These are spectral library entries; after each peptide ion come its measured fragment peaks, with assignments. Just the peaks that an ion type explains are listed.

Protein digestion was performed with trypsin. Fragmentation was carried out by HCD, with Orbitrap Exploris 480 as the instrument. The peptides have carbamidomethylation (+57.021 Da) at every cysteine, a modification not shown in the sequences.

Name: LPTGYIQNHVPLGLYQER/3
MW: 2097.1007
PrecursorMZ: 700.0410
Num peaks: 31
110.0714 21 imm(H)
136.0759 9 imm(Y)
171.1130 3 LG internal
175.1192 4 y1
183.1493 15 a2
199.1079 4 PT internal
211.1440 11 b2
268.1653 3 PLG internal
298.1419 2 y4^2
312.1913 2 b3
488.2664 13 y8^2
503.7598 2 b9-H2O^2
512.7642 19 b9^2
532.2760 2 b5
562.2998 6 b10^2
595.2844 4 y4
765.3895 13 y6
870.4398 3 b8-NH3
878.4748 5 y7
885.4518 3 y15-NH3^2
887.4637 7 b8
893.9691 5 y15^2
944.4903 9 y16^2
958.5043 2 y8-NH3
975.5268 100 y8
993.0146 4 y17^2
993.5151 5 y17^2 iso1
1024.5199 7 b9
1074.5975 5 y9
1123.5884 5 b10
1211.6550 2 y10
Certainty: high

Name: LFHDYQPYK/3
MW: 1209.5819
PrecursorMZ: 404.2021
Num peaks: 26
101.0708 17 imm(Q)
110.0713 14 imm(H)
120.0807 44 imm(F)
129.1021 28 y1-H2O
130.0861 17 y1-NH3
136.0756 100 imm(Y)
147.1128 40 y1
233.1288 23 PY-CO internal
233.1639 5 a2
253.0928 10 HD internal
257.1389 5 FH-CO internal
261.1232 12 PY internal
285.1337 22 FH internal
293.1466 7 y2-NH3
310.1758 32 y2
398.2203 4 b3
400.1620 9 FHD internal
407.2284 47 y3
467.2057 5 y7-NH3^2
475.7224 4 y7^2
513.2447 18 b4
518.2620 9 y4-NH3
540.7437 6 y8-NH3^2
676.3077 12 b5
796.3492 10 y6-NH3
813.3716 7 y6
Certainty: high